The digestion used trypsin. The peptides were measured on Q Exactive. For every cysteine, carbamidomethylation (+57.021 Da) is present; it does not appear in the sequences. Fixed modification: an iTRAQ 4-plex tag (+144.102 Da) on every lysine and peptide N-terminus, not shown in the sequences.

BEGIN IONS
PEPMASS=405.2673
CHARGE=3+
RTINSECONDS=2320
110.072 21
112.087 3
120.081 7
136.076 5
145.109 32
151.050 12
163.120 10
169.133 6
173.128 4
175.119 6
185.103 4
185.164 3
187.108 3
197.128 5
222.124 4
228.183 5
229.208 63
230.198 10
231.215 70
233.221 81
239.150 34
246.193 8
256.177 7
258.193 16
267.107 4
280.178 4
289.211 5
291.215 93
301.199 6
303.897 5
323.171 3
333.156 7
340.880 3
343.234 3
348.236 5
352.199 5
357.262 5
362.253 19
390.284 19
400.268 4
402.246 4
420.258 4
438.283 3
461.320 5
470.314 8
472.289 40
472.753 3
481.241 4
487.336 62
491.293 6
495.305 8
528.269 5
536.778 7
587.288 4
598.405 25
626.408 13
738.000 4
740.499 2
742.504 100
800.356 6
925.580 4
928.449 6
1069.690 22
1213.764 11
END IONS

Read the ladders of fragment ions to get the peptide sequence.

Precursor: m/z 405.2673; charge: 3+; neutral mass: 1212.780 Da.

y ions in order from the C-terminus, measured from water plus a proton (19.018):
y1 291.215: +272.197 = K(+144.10)
y2 390.284: +99.069 = V
y3 487.336: +97.052 = P
y5 742.504: +255.168 = a gap that may be R + V (this step gives no order)
Going from the last y ion to the whole peptide (MH+): 471.28 = an open gap

Series: b; read from: N-terminus; start: a proton (1.007):
b1 258.193: +257.186 = L/I with the terminal +144.10
b2 357.262: +99.069 = V
b3 472.289: +115.027 = D

Combined: LVD[255.168 Da]PVK. These steps give only the mass of each gap. L is written for L/I.

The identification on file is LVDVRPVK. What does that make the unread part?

255.168 Da is VR, whose residues add up to 255.170.
Total: 1212.780 Da calculated, 1212.780 Da from the precursor.

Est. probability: 0.99
Peak labels:
- immonium R-NH3, 112.087
- intact tag, 145.109
- a1, 230.198
- b1, 258.193
- y1, 291.215
- b2, 357.262
- y2, 390.284
- y3-NH3, 470.314
- b3, 472.289
- y3, 487.336
- y4-NH3, 626.408
- y5, 742.504